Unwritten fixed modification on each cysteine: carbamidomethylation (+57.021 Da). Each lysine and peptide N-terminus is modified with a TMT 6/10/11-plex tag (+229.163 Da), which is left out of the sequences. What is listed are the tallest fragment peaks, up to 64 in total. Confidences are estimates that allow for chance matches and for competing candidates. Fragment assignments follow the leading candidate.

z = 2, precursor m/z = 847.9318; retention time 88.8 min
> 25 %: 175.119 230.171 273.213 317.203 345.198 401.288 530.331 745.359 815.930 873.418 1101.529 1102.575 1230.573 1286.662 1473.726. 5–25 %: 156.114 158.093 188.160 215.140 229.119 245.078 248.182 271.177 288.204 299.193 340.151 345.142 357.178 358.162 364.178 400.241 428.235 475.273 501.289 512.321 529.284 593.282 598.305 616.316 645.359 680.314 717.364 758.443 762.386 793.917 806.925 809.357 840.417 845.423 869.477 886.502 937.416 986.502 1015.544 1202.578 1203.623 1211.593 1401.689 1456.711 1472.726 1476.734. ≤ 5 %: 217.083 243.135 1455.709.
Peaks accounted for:
  158.093 y1-NH3
  175.119 y1
  215.140 internal EI-CO
  217.083 internal SE
  229.119 internal LD
  230.171 tag ion
  243.135 internal EI
  245.078 internal DE
  271.177 y2-NH3
  288.204 y2
  317.203 a1
  340.151 internal LDE-H2O
  345.142 internal SEQ
  345.198 b1
  357.178 internal QLD
  358.162 internal LDE
  401.288 y3
  428.235 b2-CH4SO
  512.321 y4-H2O
  529.284 b3-CH4SO
  530.331 y4
  593.282 b3
  616.316 b4-CH4SO
  645.359 y5
  680.314 b4
  745.359 b5-CH4SO
  758.443 y6
  809.357 b5
  815.930 precursor-CH4SO++
  869.477 y7-NH3
  873.418 b6-CH4SO
  886.502 y7
  937.416 b6
  986.502 b7-CH4SO
  1015.544 y8
  1101.529 b8-CH4SO
  1102.575 y9
  1203.623 y10
  1230.573 b9-CH4SO
  1286.662 y11-CH4SO
Best hit: DM[Oxidation]TSEQLDEILR 99%
Mods: oxidation on M2 | Chemical formula: C67[13C]4H120N17[15N]O27S | Theoretical neutral mass: 1693.8396 Da | Error: +5.6 ppm | Matched intensity: 81% | Bond coverage: 11 of 11 | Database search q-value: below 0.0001 | Taxon: Mus musculus | Measured neutral mass: 1693.849 Da | Order not fixed by the main ion series: none

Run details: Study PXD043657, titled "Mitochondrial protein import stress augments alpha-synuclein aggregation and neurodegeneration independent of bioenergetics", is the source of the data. The sample under study is from Mus musculus. Sample conditions: material: spinal cord, Triton X-100 insoluble fraction; extract: 0.5% Triton X-100 insoluble fraction. Digestion protease: trypsin. Instrument | Orbitrap Fusion Lumos.